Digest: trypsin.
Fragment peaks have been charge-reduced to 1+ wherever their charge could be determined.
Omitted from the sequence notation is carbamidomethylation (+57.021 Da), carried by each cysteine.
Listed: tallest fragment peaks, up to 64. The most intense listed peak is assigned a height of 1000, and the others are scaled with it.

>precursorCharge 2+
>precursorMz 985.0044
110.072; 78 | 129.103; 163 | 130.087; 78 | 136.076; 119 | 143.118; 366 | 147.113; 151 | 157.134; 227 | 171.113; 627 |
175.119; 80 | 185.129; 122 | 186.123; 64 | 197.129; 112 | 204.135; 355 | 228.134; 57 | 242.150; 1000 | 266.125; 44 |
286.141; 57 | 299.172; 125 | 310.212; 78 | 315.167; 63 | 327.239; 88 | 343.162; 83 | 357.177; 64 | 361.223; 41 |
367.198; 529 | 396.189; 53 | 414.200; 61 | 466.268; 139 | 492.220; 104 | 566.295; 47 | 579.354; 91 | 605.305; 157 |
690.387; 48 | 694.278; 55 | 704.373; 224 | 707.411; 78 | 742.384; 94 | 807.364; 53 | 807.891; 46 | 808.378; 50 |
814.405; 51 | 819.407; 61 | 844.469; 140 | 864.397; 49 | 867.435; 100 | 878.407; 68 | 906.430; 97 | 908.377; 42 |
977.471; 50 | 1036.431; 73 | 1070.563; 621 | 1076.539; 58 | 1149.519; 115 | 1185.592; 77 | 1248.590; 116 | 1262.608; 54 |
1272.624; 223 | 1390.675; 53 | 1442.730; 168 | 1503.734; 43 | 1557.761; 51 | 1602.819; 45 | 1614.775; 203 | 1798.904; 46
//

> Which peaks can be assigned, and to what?
ion	m/z
y1 +K	147.113
y2 +G	204.135
y3 +Y	367.198
y4 +V	466.268
y5 +L	579.354
y6 +Q	707.411
y7 +H	844.469
y9 +PE	1070.563
y10 +D	1185.592
y11 +S	1272.624
y13 +GL	1442.730
y14 +N[Deamidated]	1557.761
y15 +G	1614.775
y15++	807.891
y17 +AI	1798.904
b2 +GI	171.113
b3 +A	242.150
b13	1262.608
b15 +QL	1503.734
b16 +V	1602.819
y1-H2O	129.103
y1-NH3	130.087
y2-H2O	186.123
y6-NH3	690.387
b7-H2O	566.295
a2	143.118
int IA-CO	157.134
int IA	185.129
int HQ	266.125
int IGN[Deamidated]	286.141
int IGN[Deamidated]G	343.162
int AIGN[Deamidated]	357.177
int PEHQ	492.220
int PEHQL	605.305
int PEHQLV	704.373
imm. H	110.072
imm. Y	136.076

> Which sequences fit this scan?
GIAIGN[Deamidated]GLSDPEHQLVYGK (secure)

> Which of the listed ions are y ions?
y1, y2, y3, y4, y5, y6, y7, y9, y10, y11, y13, y14, y15 and y17.

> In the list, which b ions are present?
b2, b3, b13, b15 and b16.

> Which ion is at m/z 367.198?
m/z 367.198: y3, the last 3 residues (YGK), charge 1+.